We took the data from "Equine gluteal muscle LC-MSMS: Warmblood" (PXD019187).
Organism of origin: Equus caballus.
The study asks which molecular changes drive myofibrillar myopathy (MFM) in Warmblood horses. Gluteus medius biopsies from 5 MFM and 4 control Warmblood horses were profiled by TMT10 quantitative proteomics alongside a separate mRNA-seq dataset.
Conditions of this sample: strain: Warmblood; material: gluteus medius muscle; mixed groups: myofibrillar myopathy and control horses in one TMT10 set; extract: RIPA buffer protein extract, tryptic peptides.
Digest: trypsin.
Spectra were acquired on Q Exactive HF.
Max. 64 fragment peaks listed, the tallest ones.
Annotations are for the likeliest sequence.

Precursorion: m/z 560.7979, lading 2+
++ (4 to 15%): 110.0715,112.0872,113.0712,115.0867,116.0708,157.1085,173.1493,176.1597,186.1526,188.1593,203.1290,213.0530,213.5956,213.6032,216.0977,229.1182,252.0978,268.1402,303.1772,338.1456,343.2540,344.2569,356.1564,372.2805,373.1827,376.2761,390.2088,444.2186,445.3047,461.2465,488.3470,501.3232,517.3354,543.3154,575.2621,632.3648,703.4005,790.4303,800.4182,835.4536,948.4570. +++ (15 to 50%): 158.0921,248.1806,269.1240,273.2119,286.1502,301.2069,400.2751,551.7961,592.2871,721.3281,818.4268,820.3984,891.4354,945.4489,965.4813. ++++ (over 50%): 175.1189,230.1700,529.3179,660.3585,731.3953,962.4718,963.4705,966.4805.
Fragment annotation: 175.1189 -> y1 | 303.1772 -> y2 | 390.2088 -> y3 | 461.2465 -> y4 | 592.2871 -> y5 | 721.3281 -> y6 | 820.3984 -> y7 | 301.2069 -> b1 | 400.2751 -> b2 | 529.3179 -> b3 | 660.3585 -> b4 | 731.3953 -> b5 | 818.4268 -> b6 | 157.1085 -> y1-H2O | 158.0921 -> y1-NH3 | 286.1502 -> y2-NH3 | 373.1827 -> y3-NH3 | 444.2186 -> y4-NH3 | 575.2621 -> y5-NH3 | 800.4182 -> b6-H2O | 273.2119 -> a1 | 372.2805 -> a2 | 501.3232 -> a3 | 632.3648 -> a4 | 703.4005 -> a5 | 790.4303 -> a6 | 551.7961 -> precursor-H2O^2 | 216.0977 -> int SQ | 229.1182 -> int VE | 112.0872 -> R-NH3 immonium | 230.1700 -> intact tag
Ranked matches:
1. (tmt)-AVEMASQR [99%]
Error: -8.6 ppm | Explained intensity: 61% | Bonds covered: 7 of 7 | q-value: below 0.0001 | Organism: Equus caballus